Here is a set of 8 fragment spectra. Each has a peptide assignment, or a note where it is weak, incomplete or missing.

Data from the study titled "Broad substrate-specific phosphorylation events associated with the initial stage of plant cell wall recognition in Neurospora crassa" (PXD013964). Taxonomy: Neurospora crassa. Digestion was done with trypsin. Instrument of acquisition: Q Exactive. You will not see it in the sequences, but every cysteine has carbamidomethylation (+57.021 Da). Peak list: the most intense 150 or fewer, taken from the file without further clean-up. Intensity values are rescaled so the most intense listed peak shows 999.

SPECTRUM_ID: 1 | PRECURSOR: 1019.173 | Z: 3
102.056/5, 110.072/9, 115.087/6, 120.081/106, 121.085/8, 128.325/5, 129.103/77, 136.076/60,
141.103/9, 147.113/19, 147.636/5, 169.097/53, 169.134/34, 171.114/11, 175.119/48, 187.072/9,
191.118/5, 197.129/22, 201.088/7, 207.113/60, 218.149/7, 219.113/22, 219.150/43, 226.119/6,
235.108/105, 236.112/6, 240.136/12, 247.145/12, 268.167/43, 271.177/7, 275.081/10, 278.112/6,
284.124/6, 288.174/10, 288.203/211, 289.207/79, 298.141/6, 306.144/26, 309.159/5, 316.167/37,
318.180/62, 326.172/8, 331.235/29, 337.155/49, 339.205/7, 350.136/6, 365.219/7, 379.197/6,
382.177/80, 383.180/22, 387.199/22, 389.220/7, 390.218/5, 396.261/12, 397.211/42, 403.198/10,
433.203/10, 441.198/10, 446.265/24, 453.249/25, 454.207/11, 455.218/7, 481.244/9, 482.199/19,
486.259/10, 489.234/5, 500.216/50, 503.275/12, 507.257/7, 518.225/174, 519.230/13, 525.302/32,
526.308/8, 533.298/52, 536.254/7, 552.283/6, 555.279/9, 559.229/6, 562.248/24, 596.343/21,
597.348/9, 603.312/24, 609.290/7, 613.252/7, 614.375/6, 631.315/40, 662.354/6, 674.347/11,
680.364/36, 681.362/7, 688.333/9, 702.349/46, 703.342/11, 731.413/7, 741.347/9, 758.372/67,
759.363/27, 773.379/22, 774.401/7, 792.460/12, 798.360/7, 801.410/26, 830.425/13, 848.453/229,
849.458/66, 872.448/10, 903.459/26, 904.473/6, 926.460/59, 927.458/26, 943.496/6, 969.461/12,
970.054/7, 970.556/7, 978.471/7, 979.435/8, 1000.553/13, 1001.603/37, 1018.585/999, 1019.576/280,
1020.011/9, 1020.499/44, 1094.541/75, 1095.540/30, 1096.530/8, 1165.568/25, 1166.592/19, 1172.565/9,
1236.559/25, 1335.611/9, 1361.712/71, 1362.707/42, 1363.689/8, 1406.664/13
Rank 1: YAFVATEGEAEPVAEKPVAPAPAPVEDGNK isolated at M+2
Probability correct: 90%
PTMs: none
Formula: C137H209N33O46
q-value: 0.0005
Order taken from the database: Y1-A2, T6-E11, P12-K16, P17-V18, P20-A21, P22-A23, P24-V25, G28-N29
Peak annotations:
mz,ion
102.056,immonium E
120.081,immonium F
121.085,immonium F isotope
129.103,y1-H2O
136.076,immonium Y
147.113,y1
207.113,a2
235.108,b2
236.112,b2 isotope
240.136,int. APA
268.167,int. PVA
298.141,int. AEP
318.180,y3
326.172,int. EPV
339.205,int. VAPA
365.219,int. PVAP
382.177,b3
383.180,b3 isotope
389.220,int. AFVA
396.261,int. KPVA
397.211,int. AEPV
433.203,y4
441.198,int. PVED
453.249,a4
455.218,y9-NH3 2+
481.244,b4
525.302,int. PVAEK
526.308,int. PVAEK isotope
552.283,b5
562.248,y5
609.290,int. PAPVED
741.347,y7-NH3
758.372,y7
801.410,y16-NH3 2+
926.460,y9
927.458,y9 isotope
943.496,y19 2+
1094.541,y11
1095.540,y11 isotope
1165.568,y12
1361.712,y14
1362.707,y14 isotope

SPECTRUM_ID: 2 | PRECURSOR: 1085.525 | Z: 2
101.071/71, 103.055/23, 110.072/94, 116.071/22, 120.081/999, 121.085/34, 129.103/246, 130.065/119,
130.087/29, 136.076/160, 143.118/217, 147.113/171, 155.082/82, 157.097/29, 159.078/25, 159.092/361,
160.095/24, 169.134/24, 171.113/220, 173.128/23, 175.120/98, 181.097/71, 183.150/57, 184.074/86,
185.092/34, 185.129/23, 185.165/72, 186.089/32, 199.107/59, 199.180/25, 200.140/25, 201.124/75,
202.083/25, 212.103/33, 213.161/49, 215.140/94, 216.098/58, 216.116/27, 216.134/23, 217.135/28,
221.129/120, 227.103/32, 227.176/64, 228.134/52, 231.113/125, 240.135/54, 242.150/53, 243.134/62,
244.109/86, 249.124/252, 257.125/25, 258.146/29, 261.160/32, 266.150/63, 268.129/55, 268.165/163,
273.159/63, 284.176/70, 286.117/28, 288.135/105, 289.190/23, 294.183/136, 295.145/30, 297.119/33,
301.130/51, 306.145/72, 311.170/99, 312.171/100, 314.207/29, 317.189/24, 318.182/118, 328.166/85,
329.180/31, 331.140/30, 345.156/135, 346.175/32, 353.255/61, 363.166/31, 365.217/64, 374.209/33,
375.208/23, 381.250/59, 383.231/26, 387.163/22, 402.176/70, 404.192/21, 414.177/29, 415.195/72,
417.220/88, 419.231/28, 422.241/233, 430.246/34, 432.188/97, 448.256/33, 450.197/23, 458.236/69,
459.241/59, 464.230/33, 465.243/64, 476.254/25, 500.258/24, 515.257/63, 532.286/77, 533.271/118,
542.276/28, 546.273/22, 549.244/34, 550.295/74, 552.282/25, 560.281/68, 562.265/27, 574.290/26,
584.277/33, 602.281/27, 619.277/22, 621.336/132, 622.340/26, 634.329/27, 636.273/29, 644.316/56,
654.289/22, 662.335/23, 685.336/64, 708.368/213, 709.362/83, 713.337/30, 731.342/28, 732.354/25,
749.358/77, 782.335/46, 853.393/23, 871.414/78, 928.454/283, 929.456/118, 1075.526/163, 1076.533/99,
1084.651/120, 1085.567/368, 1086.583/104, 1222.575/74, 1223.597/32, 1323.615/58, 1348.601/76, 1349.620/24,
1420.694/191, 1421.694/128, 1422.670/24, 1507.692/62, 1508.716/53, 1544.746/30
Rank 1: GIFTGWSPTFFGYSAQGAFK isolated at M+1
Probability correct: 99%
PTMs: none
Formula: C106H141N23O27
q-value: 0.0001
Order taken from the database: G1-I2
Peak annotations:
mz,ion
101.071,immonium Q
120.081,immonium F
121.085,immonium F isotope
129.103,y1-H2O
130.087,y1-NH3
136.076,immonium Y
143.118,a2
147.113,y1
157.097,int. SP-CO
159.078,int. TG
159.092,immonium W
160.095,immonium W isotope
171.113,b2
181.097,int. PT-H2O
185.092,int. SP
186.089,int. QG
199.107,int. PT
221.129,int. FT-CO
231.113,int. FT-H2O
244.109,int. GW
249.124,int. FT
257.125,int. AQG
261.160,int. IF
288.135,int. FTG-H2O
294.183,y2
295.145,int. FF
306.145,int. FTG
318.182,b3
328.166,int. PTF-H2O
331.140,int. GWS
345.156,int. TGW
346.175,int. PTF
365.217,y3
404.192,int. QGAF
419.231,b4
422.241,y4
432.188,int. TGWS
448.256,a5
450.197,int. YSAQ
458.236,b5-H2O
476.254,b5
533.271,y5-NH3
550.295,y5
621.336,y6
622.340,y6 isotope
644.316,b6-H2O
662.335,b6
708.368,y7
731.342,b7-H2O
749.358,b7
871.414,y8
928.454,y9
929.456,y9 isotope
1075.526,y10
1076.533,y10 isotope
1222.575,y11
1223.597,b11-H2O
1323.615,y12
1420.694,y13
1421.694,y13 isotope
1507.692,y14

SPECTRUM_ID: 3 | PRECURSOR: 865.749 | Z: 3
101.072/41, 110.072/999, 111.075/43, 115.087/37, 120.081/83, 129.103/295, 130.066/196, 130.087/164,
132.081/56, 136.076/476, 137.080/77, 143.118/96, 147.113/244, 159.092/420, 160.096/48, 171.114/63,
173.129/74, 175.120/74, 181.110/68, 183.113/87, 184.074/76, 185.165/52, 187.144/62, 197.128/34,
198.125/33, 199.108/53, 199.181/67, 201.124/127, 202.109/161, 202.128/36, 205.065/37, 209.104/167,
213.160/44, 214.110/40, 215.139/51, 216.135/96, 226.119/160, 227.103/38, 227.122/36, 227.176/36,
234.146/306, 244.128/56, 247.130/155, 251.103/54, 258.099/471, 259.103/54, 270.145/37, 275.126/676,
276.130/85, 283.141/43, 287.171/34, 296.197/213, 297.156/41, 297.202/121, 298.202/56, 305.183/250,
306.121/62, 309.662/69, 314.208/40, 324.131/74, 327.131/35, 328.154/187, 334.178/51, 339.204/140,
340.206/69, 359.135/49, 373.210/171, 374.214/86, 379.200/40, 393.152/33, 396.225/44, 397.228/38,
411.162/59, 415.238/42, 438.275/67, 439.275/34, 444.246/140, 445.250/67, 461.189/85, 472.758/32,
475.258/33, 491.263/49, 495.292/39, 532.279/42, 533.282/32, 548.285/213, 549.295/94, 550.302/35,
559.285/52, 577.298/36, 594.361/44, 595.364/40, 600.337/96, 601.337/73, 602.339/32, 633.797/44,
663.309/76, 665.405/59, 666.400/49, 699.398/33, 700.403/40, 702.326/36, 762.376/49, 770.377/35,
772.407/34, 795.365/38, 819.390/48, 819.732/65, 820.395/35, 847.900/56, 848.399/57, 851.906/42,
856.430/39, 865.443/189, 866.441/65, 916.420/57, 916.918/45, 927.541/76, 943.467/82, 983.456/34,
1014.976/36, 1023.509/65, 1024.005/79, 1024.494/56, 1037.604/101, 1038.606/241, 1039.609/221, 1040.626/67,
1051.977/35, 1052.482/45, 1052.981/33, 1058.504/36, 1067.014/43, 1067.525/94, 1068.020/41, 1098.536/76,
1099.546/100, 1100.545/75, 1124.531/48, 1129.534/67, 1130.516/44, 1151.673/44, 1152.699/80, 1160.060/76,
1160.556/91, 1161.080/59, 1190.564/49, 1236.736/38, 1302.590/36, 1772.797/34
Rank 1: HHADSPGSVRPFDWLEVDGWASK isolated at M+2
Probability correct: 99%
PTMs: none
Formula: C117H165N33O35
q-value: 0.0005
Order taken from the database: P6-D13
Peak annotations:
mz,ion
110.072,immonium H
111.075,immonium H isotope
120.081,immonium F
129.103,y1-H2O
130.087,y1-NH3
147.113,y1
159.092,immonium W
160.096,immonium W isotope
181.110,int. HA-CO
209.104,int. HA
216.135,y2-H2O
226.119,int. GSV-H2O
227.122,int. GSV-H2O isotope
234.146,y2
244.128,int. GSV
247.130,a2
275.126,b2
276.130,b2 isotope
287.171,y3-H2O
305.183,y3
324.131,int. HAD
328.154,b3-H2O
359.135,int. DGW
411.162,int. HADS
461.189,b4
491.263,y4
548.285,y5
663.309,y6
702.326,b13 2+
762.376,y7
795.365,b14 2+
819.390,y22 3+
819.732,y22 3+ isotope
851.906,b15 2+
916.420,b16 2+
916.918,b16 2+ isotope
1014.976,b18-NH3 2+
1023.509,y18 2+
1024.005,y18 2+ isotope
1051.977,b19 2+
1052.482,b19 2+ isotope
1052.981,b19 2+ 2nd isotope
1058.504,y19-NH3 2+
1067.014,y19 2+
1067.525,y19 2+ isotope
1068.020,y19 2+ 2nd isotope
1124.531,y20 2+
1160.060,y21 2+
1160.556,y21 2+ isotope
1190.564,y10

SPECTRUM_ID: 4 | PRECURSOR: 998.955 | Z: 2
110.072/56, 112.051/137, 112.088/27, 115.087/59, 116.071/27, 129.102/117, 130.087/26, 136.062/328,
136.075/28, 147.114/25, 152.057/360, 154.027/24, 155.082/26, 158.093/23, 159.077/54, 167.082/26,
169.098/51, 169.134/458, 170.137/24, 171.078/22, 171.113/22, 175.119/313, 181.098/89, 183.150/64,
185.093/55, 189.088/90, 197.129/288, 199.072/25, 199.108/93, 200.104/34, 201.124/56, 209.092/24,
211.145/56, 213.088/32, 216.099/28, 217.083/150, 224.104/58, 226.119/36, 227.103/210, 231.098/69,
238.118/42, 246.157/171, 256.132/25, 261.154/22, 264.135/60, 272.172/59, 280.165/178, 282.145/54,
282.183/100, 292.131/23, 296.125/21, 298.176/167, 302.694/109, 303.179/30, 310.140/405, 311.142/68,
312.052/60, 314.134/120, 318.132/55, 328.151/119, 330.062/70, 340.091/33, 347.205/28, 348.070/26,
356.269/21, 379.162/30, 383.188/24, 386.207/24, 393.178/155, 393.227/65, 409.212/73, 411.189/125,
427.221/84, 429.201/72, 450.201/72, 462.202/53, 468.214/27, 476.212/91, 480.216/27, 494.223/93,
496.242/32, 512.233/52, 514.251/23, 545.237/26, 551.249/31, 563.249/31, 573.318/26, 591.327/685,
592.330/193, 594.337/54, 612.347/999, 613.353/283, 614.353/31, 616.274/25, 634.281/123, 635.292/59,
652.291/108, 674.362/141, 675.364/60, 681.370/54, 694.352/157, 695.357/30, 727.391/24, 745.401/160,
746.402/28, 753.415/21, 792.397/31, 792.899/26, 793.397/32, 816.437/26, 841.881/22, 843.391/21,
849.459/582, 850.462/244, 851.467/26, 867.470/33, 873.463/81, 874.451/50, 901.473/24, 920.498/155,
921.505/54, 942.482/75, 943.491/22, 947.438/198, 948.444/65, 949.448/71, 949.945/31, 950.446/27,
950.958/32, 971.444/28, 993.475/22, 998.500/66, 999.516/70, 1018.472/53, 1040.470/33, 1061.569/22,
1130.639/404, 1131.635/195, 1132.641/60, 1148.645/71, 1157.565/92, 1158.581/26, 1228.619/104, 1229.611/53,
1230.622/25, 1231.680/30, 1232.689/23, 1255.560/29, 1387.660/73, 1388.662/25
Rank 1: AST[Phospho]PETTPLAPAS[Phospho]PPATAR isolated at M+1
Probability correct: 45%
Peak annotations:
mz,ion
112.088,immonium R-NH3
158.093,y1-NH3
159.077,b2
175.119,y1
246.157,y2
282.183,int. PLA
310.140,int. PET-H2O
311.142,int. PET-H2O isotope
328.151,int. PET
340.091,b3
347.205,y3
429.201,int. PETT
468.214,b5-H3PO4
594.337,y6-H2O
612.347,y6
613.353,y6 isotope
614.353,y6 2nd isotope
681.370,y7-H3PO4
849.459,y9-H3PO4
850.462,y9-H3PO4 isotope
851.467,y9-H3PO4 2nd isotope
920.498,y10-H3PO4
921.505,y10-H3PO4 isotope
947.438,y9
948.444,y9 isotope
949.448,parent-H3PO4 2+
949.945,parent-H3PO4 2+ isotope
950.446,parent-H3PO4 2+ 2nd isotope
1018.472,y10
1130.639,y12-H3PO4
1131.635,y12-H3PO4 isotope
1132.641,y12-H3PO4 2nd isotope
1228.619,y12
1231.680,y13-H3PO4
1232.689,y13-H3PO4 isotope

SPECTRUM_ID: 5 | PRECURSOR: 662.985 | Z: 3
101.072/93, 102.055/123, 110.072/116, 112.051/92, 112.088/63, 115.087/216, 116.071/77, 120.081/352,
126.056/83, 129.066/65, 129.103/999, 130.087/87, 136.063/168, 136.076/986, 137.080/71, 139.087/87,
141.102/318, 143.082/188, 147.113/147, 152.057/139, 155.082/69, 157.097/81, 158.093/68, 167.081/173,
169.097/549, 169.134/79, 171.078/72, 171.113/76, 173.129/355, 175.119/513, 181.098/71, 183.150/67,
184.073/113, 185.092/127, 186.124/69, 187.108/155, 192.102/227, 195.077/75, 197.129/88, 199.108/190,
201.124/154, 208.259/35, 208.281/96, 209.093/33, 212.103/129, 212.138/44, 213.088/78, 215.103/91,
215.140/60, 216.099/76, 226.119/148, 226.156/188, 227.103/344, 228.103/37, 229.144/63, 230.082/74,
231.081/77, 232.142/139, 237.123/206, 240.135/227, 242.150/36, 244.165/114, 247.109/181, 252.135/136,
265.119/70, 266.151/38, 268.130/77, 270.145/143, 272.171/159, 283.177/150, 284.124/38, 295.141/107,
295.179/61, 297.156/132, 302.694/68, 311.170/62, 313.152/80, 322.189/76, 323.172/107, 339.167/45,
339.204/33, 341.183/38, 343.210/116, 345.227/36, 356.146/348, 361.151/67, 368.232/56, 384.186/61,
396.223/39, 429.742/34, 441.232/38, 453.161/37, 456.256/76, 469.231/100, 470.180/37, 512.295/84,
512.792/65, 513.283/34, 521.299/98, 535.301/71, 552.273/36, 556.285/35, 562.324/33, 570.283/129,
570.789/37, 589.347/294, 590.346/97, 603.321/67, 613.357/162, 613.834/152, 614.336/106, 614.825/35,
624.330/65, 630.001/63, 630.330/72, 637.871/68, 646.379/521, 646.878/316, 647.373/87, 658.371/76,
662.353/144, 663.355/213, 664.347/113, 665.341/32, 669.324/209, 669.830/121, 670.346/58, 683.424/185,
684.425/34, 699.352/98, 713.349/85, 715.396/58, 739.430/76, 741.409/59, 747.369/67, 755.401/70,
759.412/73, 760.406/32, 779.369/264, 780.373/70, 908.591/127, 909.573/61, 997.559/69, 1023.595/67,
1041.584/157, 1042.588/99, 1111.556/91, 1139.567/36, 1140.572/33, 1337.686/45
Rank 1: YTNPEELPGKTS[Phospho]PFIGR isolated at M+1
Probability correct: 90%
PTMs: phosphorylation on S12
Formula: C86H133N22O30P
Order taken from the database: Y1-T2, N3-L7, P8-S12, P13-F14
Peak annotations:
mz,ion
102.055,immonium E
112.088,immonium R-NH3
120.081,immonium F
136.076,immonium Y
137.080,immonium Y isotope
158.093,y1-NH3
175.119,y1
232.142,y2
237.123,a2
247.109,b2-H2O
265.119,b2
283.177,int. PGK
295.141,int. TNP-H2O
295.179,y5 2+
313.152,int. TNP
345.227,y3
356.146,int. PEE
361.151,b3-H2O
469.231,int. PEEL
521.299,y10-H3PO4 2+
570.283,y10 2+
570.789,y10 2+ isotope
589.347,y5
590.346,y5 isotope
630.001,parent-H3PO4 3+
630.330,parent-H3PO4 3+ isotope
658.371,y6-H3PO4
755.401,y14-H3PO4 2+
759.412,y7-H3PO4
1041.584,y10-H3PO4
1042.588,y10-H3PO4 isotope
1111.556,b10-H2O
1139.567,y10
1140.572,y10 isotope

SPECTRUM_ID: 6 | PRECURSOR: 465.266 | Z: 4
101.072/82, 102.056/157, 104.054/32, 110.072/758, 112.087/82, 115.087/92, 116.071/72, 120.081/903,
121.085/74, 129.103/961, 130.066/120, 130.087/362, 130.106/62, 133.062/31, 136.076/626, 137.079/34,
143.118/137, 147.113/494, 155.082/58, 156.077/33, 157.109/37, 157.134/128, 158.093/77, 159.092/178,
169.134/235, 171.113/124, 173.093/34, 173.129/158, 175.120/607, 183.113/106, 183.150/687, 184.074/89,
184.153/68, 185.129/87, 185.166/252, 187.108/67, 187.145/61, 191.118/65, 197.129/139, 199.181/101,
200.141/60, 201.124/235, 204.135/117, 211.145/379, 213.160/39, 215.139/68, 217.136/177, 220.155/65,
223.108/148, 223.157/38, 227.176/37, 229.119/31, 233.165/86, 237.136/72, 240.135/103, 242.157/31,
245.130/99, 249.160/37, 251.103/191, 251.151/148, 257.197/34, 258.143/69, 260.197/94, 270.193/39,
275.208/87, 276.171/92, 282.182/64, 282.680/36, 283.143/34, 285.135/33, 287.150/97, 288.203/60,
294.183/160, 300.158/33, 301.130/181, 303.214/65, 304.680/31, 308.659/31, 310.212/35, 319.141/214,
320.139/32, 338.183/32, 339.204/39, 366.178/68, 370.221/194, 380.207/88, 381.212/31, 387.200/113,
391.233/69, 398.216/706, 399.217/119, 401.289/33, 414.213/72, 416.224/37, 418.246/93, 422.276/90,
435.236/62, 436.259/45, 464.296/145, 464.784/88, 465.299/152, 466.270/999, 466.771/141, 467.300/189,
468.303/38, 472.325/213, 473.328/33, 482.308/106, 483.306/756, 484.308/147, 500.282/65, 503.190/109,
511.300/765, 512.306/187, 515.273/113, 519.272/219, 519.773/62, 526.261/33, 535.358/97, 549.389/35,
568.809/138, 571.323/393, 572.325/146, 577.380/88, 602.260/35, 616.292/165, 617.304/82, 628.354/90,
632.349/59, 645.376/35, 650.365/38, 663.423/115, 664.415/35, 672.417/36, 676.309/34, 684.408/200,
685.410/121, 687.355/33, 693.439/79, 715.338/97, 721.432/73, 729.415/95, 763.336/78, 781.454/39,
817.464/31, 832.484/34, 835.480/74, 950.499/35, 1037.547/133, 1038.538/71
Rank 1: RPSGLPLVSDYHLFKK isolated at M+1
Probability correct: 99%
PTMs: none
Formula: C87H137N23O22
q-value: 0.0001
Order taken from the database: R1-G4
Peak annotations:
mz,ion
110.072,immonium H
112.087,immonium R-NH3
120.081,immonium F
121.085,immonium F isotope
129.103,y1-H2O
130.087,y1-NH3
130.106,y1-H2O isotope
136.076,immonium Y
137.079,immonium Y isotope
147.113,y1
237.136,b2-NH3
240.135,int. SGL-H2O
257.197,y2-H2O
258.143,int. SGL
275.208,y2
304.680,b6 2+
310.212,int. PLV
370.221,a4
380.207,b4-H2O
381.212,b4-H2O isotope
398.216,b4
399.217,b4 isotope
414.213,int. YHL
418.246,y6 2+
422.276,y3
483.306,a5
484.308,a5 isotope
503.190,int. SDYH
511.300,b5
512.306,b5 isotope
519.272,y8 2+
519.773,y8 2+ isotope
535.358,y4
568.809,y9 2+
672.417,y5
693.439,a7
721.432,b7
835.480,y6
950.499,y7
1037.547,y8

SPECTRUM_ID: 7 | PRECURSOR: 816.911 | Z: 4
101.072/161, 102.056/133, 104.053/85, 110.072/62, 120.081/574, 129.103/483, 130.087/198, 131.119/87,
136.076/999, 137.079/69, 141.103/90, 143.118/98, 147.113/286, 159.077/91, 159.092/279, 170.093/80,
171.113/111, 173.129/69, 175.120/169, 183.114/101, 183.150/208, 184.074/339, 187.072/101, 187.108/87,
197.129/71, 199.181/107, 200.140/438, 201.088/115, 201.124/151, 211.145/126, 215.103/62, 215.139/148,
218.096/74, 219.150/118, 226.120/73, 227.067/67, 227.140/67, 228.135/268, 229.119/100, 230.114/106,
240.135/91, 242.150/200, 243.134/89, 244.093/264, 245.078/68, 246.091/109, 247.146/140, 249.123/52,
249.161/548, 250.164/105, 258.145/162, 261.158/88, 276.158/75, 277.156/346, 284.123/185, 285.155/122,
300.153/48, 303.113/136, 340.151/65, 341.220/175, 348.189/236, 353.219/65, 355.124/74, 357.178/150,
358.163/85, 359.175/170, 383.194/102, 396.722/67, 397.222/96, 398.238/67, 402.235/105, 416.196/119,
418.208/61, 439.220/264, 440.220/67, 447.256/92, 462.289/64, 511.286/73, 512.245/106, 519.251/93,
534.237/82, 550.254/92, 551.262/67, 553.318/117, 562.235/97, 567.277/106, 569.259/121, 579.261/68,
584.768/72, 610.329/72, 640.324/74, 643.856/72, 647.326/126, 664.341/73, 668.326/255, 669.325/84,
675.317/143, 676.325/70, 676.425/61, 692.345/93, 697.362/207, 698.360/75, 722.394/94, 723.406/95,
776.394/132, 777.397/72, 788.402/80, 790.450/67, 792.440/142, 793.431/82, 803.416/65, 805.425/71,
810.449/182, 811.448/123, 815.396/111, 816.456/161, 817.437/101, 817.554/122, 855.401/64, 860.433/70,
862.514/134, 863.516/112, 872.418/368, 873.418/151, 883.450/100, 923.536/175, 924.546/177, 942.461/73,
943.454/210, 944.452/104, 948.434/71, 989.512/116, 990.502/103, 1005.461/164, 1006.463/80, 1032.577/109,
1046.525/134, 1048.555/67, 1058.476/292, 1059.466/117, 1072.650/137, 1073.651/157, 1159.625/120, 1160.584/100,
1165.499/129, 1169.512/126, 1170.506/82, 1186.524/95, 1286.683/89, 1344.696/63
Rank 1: IYMGNLLYSVKPADVEGLLQDAGFTQYEK isolated at M+2
Probability correct: 80%
Runners-up: IYMGN[Deamidated]LLYSVKPADVEGLLQDAGFTQYEK isolated at M+1, probability 5%
The 1 Da shift has two readings: isotope or deamidation.
Peak annotations, assuming the first:
mz,ion
101.072,immonium Q
102.056,immonium E
104.053,immonium M
120.081,immonium F
129.103,y1-H2O
130.087,y1-NH3
136.076,immonium Y
137.079,immonium Y isotope
147.113,y1
244.093,int. DAG
249.161,a2
250.164,a2 isotope
258.145,y2-H2O
276.158,y2
277.156,b2
284.123,int. PAD
285.155,int. GNL
303.113,int. MGN
341.220,int. NLL
357.178,int. LQD
383.194,int. PADV
398.238,int. GNLL
416.196,int. MGNL
439.220,y3
440.220,y3 isotope
550.254,y4-NH3
551.262,a5
562.235,b5-NH3
567.277,y4
569.259,int. PADVEG
579.261,b5
584.768,y10-H2O 2+
668.326,y5
669.325,y5 isotope
675.317,b6-NH3
676.325,b6-NH3 isotope
692.345,b6
788.402,b7-NH3
805.425,b7
855.401,y7-NH3
872.418,y7
873.418,y7 isotope
942.461,y17 2+
943.454,y8
944.452,y8 isotope
1046.525,y19-NH3 2+
1058.476,y9
1169.512,y10-NH3
1170.506,y10-NH3 isotope
1186.524,y10

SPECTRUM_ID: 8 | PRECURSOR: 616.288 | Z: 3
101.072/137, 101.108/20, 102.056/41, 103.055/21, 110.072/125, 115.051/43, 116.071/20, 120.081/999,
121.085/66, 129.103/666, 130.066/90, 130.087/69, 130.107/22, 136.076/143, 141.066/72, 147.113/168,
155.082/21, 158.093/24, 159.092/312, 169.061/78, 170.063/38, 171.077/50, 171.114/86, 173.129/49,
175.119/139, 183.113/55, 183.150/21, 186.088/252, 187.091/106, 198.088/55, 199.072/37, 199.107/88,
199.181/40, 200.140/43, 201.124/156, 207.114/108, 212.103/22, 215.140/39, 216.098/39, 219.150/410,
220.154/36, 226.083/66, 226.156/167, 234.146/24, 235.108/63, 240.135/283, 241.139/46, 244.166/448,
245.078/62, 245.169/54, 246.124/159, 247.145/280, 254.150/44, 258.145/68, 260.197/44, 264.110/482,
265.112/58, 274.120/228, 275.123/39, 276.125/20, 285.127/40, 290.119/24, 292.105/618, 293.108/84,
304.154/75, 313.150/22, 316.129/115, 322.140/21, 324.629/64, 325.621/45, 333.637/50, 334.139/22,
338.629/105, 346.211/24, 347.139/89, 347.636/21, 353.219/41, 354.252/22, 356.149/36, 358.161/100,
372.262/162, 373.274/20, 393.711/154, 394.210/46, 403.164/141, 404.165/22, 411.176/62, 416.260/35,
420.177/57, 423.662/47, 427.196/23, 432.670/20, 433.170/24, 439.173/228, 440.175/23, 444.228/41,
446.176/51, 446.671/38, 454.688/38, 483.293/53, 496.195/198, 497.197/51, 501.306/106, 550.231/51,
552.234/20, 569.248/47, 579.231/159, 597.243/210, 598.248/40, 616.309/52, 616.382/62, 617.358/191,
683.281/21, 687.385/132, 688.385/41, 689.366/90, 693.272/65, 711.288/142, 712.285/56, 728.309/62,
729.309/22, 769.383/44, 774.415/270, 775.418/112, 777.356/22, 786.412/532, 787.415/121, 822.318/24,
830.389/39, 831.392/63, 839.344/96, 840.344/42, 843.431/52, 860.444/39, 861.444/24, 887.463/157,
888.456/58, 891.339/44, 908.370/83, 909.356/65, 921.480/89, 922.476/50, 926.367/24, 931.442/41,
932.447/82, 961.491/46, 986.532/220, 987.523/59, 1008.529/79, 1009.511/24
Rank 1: N[Ammonia-loss]GHFGTNQSFSWEKPK
Probability correct: 70%
Peak annotations:
mz,ion
101.072,immonium Q
101.108,immonium K
102.056,immonium E
110.072,immonium H
120.081,immonium F
121.085,immonium F isotope
129.103,y1-H2O
130.087,y1-NH3
130.107,y1-H2O isotope
147.113,y1
159.092,immonium W
198.088,int. TN-H2O
207.114,int. SF-CO
216.098,int. TN
226.156,y2-H2O
235.108,int. SF
240.135,int. EK-H2O
241.139,int. EK-H2O isotope
244.166,y2
245.169,y2 isotope
246.124,int. SW-CO
258.145,int. EK
264.110,a3
265.112,a3 isotope
274.120,int. SW
275.123,int. SW isotope
290.119,b6-H2O 2+
292.105,b3
293.108,b3 isotope
316.129,int. WE
322.140,int. SFS
347.139,b7-H2O 2+
347.636,b7-NH3 2+
354.252,y3-H2O
356.149,b7 2+
372.262,y3
403.164,int. SWE
404.165,int. SWE isotope
411.176,b8-H2O 2+
420.177,b8 2+
439.173,b4
440.175,b4 isotope
444.228,int. WEK
454.688,b9-H2O 2+
483.293,y4-H2O
496.195,b5
497.197,b5 isotope
501.306,y4
550.231,int. FSWE
569.248,a6
579.231,b6-H2O
597.243,b6
598.248,b6 isotope
687.385,y5
688.385,y5 isotope
693.272,b7-H2O
711.288,b7
712.285,b7 isotope
769.383,y13-H2O 2+
774.415,y6
775.418,y6 isotope
822.318,b8-NH3
839.344,b8
840.344,b8 isotope
908.370,b9-H2O
909.356,b9-NH3
921.480,y7
922.476,y7 isotope
926.367,b9